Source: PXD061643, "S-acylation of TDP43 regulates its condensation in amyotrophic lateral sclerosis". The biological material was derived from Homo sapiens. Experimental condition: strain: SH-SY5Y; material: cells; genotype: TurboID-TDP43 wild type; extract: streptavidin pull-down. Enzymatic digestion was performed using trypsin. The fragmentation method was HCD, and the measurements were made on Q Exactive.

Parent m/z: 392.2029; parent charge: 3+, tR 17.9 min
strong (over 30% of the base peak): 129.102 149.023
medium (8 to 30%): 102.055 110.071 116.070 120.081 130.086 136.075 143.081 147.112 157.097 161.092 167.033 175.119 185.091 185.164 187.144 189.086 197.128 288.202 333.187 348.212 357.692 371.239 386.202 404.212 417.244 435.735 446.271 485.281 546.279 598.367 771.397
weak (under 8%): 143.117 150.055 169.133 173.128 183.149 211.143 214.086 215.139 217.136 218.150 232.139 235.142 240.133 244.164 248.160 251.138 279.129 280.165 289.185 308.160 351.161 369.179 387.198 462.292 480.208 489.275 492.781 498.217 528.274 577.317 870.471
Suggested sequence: KANYFFDAAK
Confidence: 90%
PTMs: none
Chemical formula: C56H79N13O15
Monoisotopic mass: 1173.5819 Da
Backbone bonds with an ion: 4 of 9
Source protein: WD repeat-containing protein 35 (WDR35, Q9P2L0)
Neutral mass: 1173.587 Da
Order not shown by the fragments: K1-F6
Peaks accounted for:
120.081 imm. F
129.102 y1-H2O
130.086 y1-NH3
136.075 imm. Y
147.112 y1
218.150 y2
289.185 y3
386.202 b6++
404.212 y4
771.397 b6